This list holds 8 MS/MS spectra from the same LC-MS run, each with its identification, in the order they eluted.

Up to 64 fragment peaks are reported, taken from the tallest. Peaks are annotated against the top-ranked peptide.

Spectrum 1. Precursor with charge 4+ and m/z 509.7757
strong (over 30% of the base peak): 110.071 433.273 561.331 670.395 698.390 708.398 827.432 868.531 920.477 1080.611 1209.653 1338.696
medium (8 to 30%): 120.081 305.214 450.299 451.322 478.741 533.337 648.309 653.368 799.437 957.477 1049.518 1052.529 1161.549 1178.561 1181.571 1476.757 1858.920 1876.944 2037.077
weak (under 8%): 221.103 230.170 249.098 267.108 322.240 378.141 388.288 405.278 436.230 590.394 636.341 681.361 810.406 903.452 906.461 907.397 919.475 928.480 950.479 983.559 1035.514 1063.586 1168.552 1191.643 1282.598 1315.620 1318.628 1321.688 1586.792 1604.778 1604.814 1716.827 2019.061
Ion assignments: y1 +K(tmtpro) 451.32, y5 868.53, y6 +D 983.56, y7 +P 1080.61, y8 +E 1209.65, y9 +E 1338.70, b1 +(tmtpro)-Q 433.27, b2 +Q 561.33, b3 +H 698.39, b4 +E 827.43, b5^2+ +E 478.74, b7 +PD 1168.55, b9 +GG 1282.60, y2-NH3 590.39, y7-NH3 1063.59, y8-H2O 1191.64, y11-NH3 1586.79, b3-NH3 681.36, b4-NH3 810.41, b6-H2O 1035.51, a1 405.28, a2 533.34, a3 670.40, a4 799.44, int. HE-H2O 249.10, int. HE 267.11, Imm-H 110.07, Imm-F 120.08, intact tag 305.21
Sequences that fit: {"(tmtpro)-QQHEEPDGGFRK(tmtpro)": "99%"}
Chemical formula: C76[13C]14H140N22[15N]4O27
Monoisotopic mass: 2035.0732 Da
Share of listed intensity explained: 63%
Source protein: Protein phosphatase 1 regulatory subunit (Ppp1r12c, A0A0G2K4R1)

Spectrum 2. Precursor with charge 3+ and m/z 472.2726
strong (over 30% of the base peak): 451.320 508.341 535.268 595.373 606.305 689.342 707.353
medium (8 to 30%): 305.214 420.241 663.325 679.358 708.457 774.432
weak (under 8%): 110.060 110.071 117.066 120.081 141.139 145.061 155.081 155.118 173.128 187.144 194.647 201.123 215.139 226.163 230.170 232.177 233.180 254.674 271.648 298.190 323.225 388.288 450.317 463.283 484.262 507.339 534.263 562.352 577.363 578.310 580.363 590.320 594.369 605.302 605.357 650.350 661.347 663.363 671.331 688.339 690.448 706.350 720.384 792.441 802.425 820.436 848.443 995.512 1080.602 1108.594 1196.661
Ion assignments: y1 +K(tmtpro) 451.32, y1^2+ 226.16, y2 +G 508.34, y2^2+ 254.67, y3 +S 595.37, y3^2+ 298.19, y4 +L 708.46, b1 +(tmtpro)-D 420.24, b2 +D 535.27, b3 +A 606.31, b4 +T 707.35, b5 +L 820.44, y3-H2O 577.36, y4-H2O 690.45, b4-H2O 689.34, b5-H2O 802.43, a3 578.31, a4 679.36, a5 792.44, int. SG-CO 117.07, int. SG 145.06, int. LS-CO 173.13, int. TL-CO 187.14, int. LS 201.12, int. TL 215.14, intact tag 305.21
Sequences that fit: {"(tmtpro)-DDATLSGK(tmtpro)": "99%"}
Chemical formula: C48[13C]14H105N11[15N]4O21
Monoisotopic mass: 1413.7961 Da
Share of listed intensity explained: 84%
Source protein: 28 kDa heat- and acid-stable phosphoprotein (Pdap1, Q62785)

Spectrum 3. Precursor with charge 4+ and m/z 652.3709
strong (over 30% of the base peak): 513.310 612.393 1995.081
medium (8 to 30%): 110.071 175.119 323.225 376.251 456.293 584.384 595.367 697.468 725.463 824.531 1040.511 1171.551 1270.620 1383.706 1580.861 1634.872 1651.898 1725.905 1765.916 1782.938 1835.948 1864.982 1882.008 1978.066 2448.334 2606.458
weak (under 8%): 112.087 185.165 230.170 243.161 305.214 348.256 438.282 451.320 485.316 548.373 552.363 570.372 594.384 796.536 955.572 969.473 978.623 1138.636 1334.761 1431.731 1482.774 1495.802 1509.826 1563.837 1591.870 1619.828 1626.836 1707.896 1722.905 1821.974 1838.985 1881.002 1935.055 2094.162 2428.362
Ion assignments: y1 +R 175.12, y5 612.39, y10 1138.64, y13 +TNR 1509.83, y14 +A 1580.86, y15 +A 1651.90, y16 +M 1782.94, y17 +V 1882.01, y19 +VI 2094.16, b1 +(tmtpro)-A 376.25, b2 +H 513.31, b4 +VI 725.46, b5 +V 824.53, b6 +M 955.57, b16 1995.08, y5-NH3 595.37, y14-NH3 1563.84, y15-NH3 1634.87, y16-NH3 1765.92, y17-NH3 1864.98, b16-NH3 1978.07, a1 348.26, a2 485.32, a3 584.38, a4 697.47, a5 796.54, p 2606.46, int. PALR 438.28, Imm-H 110.07, Imm-R-NH3 112.09, intact tag 305.21
Sequences that fit: {"(tmtpro)-AHVIVMAATNRPNSIDPALRR": "99%"}
Chemical formula: C106[13C]7H193N35[15N]2O31S
Monoisotopic mass: 2605.4559 Da
Share of listed intensity explained: 70%
Source protein: Transitional endoplasmic reticulum ATPase (Vcp, P46462)

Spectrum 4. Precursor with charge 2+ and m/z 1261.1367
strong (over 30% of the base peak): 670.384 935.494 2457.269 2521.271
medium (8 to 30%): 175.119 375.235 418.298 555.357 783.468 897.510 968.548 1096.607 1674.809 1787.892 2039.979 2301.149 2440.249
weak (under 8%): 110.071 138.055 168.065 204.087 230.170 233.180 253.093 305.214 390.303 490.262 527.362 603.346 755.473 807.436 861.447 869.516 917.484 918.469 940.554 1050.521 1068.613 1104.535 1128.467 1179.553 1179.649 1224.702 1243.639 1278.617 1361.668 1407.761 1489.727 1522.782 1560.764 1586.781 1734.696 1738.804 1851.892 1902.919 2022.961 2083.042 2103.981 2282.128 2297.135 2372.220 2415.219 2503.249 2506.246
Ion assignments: y1 +R 175.12, y3 +SL 375.24, y4 +D 490.26, y5 +L 603.35, y7 +GF 807.44, y8 +Q 935.49, y9 +D 1050.52, y15 1738.80, y16 +I 1851.89, y18 +HD 2103.98, b1 +(tmtpro)-L 418.30, b2 +H 555.36, b3 +D 670.38, b4 +I 783.47, b5 +N 897.51, b6 +A 968.55, b7 +Q 1096.61, b8 +M(ox) 1243.64, b11 +VED 1586.78, y8-H2O 917.48, y8-NH3 918.47, y12-CH4SO 1361.67, y13-CH4SO 1489.73, y14-CH4SO 1560.76, y15-CH4SO 1674.81, y16-CH4SO 1787.89, y17-CH4SO 1902.92, y18-CH4SO 2039.98, b8-CH4SO 1179.65, b10-CH4SO 1407.76, b11-CH4SO 1522.78, b16-CH4SO 2083.04, a1 390.30, a2 527.36, a4 755.47, a5 869.52, a6 940.55, a7 1068.61, p 2521.27, int. HD 253.09, Imm-H 110.07, intact tag 305.21
Sequences that fit: {"(tmtpro)-LHDINAQM(ox)VEDQGFLDSLR": "99%"}
Chemical formula: C102[13C]7H174N28[15N]2O36S
Monoisotopic mass: 2520.2603 Da
Share of listed intensity explained: 63%
Source protein: AP-2 complex subunit beta (Ap2b1, P62944)

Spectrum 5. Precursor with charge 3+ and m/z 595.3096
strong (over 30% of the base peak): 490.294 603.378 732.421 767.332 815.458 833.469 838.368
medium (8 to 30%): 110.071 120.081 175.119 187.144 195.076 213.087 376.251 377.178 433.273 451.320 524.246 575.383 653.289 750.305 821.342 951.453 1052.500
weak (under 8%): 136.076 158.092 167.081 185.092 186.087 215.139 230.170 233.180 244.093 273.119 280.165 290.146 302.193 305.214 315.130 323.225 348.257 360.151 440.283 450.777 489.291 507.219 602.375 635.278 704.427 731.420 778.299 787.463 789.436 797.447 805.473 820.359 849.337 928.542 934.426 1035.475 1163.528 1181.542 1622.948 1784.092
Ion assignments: y1 +R 175.12, y2 +D 290.15, y3 +S 377.18, y4 +F 524.25, y5 +E 653.29, y6 +N 767.33, y7 +A 838.37, y8 +I 951.45, y9 +T 1052.50, y10 +E 1181.54, b1 +(tmtpro)-A 376.25, b2 +G 433.27, b3 +G 490.29, b4 +I 603.38, b5 +E 732.42, b6 +T 833.47, y1-NH3 158.09, y2-NH3 273.12, y3-NH3 360.15, y4-NH3 507.22, y5-H2O 635.28, y6-NH3 750.31, y7-H2O 820.36, y7-NH3 821.34, y8-NH3 934.43, y9-NH3 1035.48, y10-H2O 1163.53, b6-H2O 815.46, b7-H2O 928.54, a1 348.26, a4 575.38, a5 704.43, a6 805.47, int. AN 186.09, int. TI-CO 187.14, int. TI 215.14, int. NE 244.09, int. ANE 315.13, Imm-F 120.08, intact tag 305.21
Sequences that fit: {"(tmtpro)-AGGIETIANEFSDR": "99%"}
Chemical formula: C70[13C]7H123N19[15N]2O27
Monoisotopic mass: 1782.9073 Da
Share of listed intensity explained: 86%
Source protein: Heat shock protein 105 kDa (Hsph1, Q66HA8)

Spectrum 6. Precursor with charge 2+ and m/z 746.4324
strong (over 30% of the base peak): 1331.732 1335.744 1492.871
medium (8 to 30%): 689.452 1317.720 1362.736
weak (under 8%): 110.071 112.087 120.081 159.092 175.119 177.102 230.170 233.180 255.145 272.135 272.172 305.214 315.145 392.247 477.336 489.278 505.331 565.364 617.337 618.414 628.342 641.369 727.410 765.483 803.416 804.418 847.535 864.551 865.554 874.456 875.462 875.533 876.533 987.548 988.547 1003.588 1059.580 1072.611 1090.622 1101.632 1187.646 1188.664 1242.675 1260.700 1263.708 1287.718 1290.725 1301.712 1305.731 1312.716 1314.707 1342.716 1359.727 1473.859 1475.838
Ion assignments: y1 +R 175.12, y4 +SLN 489.28, y5 +Q 617.34, y6 +W 803.42, y7 +A 874.46, b1 +(tmtpro)-S 392.25, b2 +L 505.33, b3 +L 618.41, b4 +A 689.45, b5 +W 875.53, b6 +Q 1003.59, b7 +S 1090.62, y2-NH3 272.14, b7-H2O 1072.61, a2 477.34, a5 847.54, Imm-R-NH3 112.09, Imm-W 159.09, intact tag 305.21
Sequences that fit: {"(tmtpro)-SLLAWQSLNR": "90%"}
Chemical formula: C61[13C]7H111N17[15N]2O18
Monoisotopic mass: 1490.8530 Da
Share of listed intensity explained: 14%
Likely also present: (tmtpro)-SILFVPTSAPR, charge 2, m/z 746.45; its peaks: y2 272.17, y6 628.34, y7 727.41, b4 765.48, b5 864.55

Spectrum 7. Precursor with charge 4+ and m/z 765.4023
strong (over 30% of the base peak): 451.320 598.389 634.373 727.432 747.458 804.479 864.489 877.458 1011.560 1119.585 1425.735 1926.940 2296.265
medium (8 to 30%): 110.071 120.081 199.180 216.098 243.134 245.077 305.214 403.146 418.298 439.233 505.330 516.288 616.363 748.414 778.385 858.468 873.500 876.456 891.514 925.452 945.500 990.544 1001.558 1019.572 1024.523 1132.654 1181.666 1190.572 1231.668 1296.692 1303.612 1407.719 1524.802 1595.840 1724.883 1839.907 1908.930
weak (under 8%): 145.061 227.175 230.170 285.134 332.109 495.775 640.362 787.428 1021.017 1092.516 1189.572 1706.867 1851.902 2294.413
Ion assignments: y1 +K(tmtpro) 451.32, y2 +F 598.39, y3 +E 727.43, y4 +H 864.49, y5 +F 1011.56, y7 +GL 1181.67, y8 +D 1296.69, y9 +E 1425.74, y10 +V 1524.80, y11 +A 1595.84, y12 +E 1724.88, y13 +D 1839.91, y14 +S 1926.94, b1 +(tmtpro)-I 418.30, b2 +S 505.33, b3 +E 634.37, b4 +L 747.46, b5 +G 804.48, b6 +S 891.51, b7 +Q 1019.57, b8 +L 1132.65, y9-H2O 1407.72, y12-H2O 1706.87, y14-H2O 1908.93, b3-H2O 616.36, b6-H2O 873.50, b7-H2O 1001.56, int. GS 145.06, int. SQ 216.10, int. EL 243.13, int. DE 245.08, int. FH 285.13, int. SDE 332.11, int. SDEA 403.15, Imm-H 110.07, Imm-F 120.08, intact tag 305.21
Sequences that fit: {"(tmtpro)-ISELGSQLSDEAVEDGLFHEFK(tmtpro)": "99%"}
Chemical formula: C124[13C]14H214N28[15N]4O45
Monoisotopic mass: 3057.5792 Da
Share of listed intensity explained: 73%

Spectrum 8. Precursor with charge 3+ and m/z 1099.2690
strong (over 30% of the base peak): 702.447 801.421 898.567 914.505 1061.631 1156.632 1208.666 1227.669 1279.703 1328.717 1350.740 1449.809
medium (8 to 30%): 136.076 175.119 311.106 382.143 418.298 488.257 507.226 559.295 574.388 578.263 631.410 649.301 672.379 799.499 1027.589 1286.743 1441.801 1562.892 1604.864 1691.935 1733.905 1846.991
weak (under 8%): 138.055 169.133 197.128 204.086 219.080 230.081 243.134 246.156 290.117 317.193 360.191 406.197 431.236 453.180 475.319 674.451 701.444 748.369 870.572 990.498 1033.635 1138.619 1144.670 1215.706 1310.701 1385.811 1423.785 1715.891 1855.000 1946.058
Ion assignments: y1 +R 175.12, y2 +A 246.16, y3 +A 317.19, y4 +N 431.24, y5 +G 488.26, y6 +A 559.30, y7 +L 672.38, y8 +E 801.42, y9 +L 914.51, y10 +I 1027.59, y11 +E 1156.63, y12 +A 1227.67, y13 +T 1328.72, y14 +L 1441.80, y15 +Y 1604.86, y16 +E 1733.91, y17 +L 1846.99, y18 +V 1946.06, b1 +(tmtpro)-I 418.30, b2 +G 475.32, b3 +V 574.39, b4 +G 631.41, b5 +A 702.45, b6 +P 799.50, b7 +V 898.57, b8 +Y 1061.63, b9 +M(ox) 1208.67, b10 +A 1279.70, b11 +A 1350.74, b12 +V 1449.81, b13 +L 1562.89, b14 +E 1691.94, b15 +Y 1855.00, y11-H2O 1138.62, y13-H2O 1310.70, y14-H2O 1423.79, y16-H2O 1715.89, b9-CH4SO 1144.67, b10-CH4SO 1215.71, b11-CH4SO 1286.74, b12-CH4SO 1385.81, a5 674.45, a7 870.57, a8 1033.64, int. PV-CO 169.13, int. PV 197.13, int. M(ox)A 219.08, int. LE 243.13, int. M(ox)AA 290.12, int. YM(ox) 311.11, int. PVY 360.19, int. YM(ox)A 382.14, int. LEY 406.20, int. YM(ox)AA 453.18, int. PVYM(ox) 507.23, int. PVYM(ox)A 578.26, int. PVYM(ox)AA 649.30, Imm-Y 136.08
Sequences that fit: {"(tmtpro)-IGVGAPVYM(ox)AAVLEYLTAEILELAGNAAR": "99%"}
Chemical formula: C143[13C]7H244N34[15N]2O44S
Monoisotopic mass: 3294.7858 Da
Share of listed intensity explained: 98%
Source protein: Core histone macro-H2A.1 (Macroh2a1, Q02874)

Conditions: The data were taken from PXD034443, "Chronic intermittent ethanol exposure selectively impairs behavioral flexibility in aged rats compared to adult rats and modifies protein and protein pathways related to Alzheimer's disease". Sample origin: Rattus norvegicus. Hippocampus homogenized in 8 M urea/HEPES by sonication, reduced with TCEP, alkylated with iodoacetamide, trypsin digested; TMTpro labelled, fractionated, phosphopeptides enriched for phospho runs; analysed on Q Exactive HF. Experimental condition: material: hippocampus; time: aged (70 weeks old at start); tmt mix: ethanol gavage and water gavage rats; fraction: 19. Proteolytic enzyme: trypsin. The spectra were recorded on Q Exactive HF.